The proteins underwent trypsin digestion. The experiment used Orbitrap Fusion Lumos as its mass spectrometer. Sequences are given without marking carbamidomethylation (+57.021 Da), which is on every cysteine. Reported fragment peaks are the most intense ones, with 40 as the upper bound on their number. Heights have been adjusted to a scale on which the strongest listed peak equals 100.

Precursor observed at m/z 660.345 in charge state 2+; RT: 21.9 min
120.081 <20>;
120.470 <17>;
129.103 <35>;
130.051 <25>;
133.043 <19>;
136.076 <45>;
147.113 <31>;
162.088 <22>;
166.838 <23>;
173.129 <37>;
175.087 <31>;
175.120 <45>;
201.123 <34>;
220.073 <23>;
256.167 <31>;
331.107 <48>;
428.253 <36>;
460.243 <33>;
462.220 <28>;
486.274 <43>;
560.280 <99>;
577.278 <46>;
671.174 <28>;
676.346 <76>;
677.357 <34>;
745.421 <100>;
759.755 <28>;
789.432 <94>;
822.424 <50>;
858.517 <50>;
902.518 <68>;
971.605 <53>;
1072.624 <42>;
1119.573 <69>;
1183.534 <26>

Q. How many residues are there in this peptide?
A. Length: 11 residues.

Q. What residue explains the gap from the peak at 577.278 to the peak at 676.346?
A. Difference 99.068, in line with valine (V) (residue mass 99.068).

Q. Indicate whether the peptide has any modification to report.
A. No, nothing to report.

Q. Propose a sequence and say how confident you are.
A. VTGCLIVCIER, very high, 99%

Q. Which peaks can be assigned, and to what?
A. 175.120 y1, 577.278 y4, 676.346 y5, 789.432 y6, 902.518 y7, 1119.573 y9, 560.280 y9^2, 201.123 b2, 173.129 a2, 486.274 internal CLIV, 133.043 C(cam) immonium

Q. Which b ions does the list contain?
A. b2.

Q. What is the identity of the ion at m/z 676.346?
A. The annotation at m/z 676.346 is y5, which stands for the last 5 residues (VCIER), charge 1+.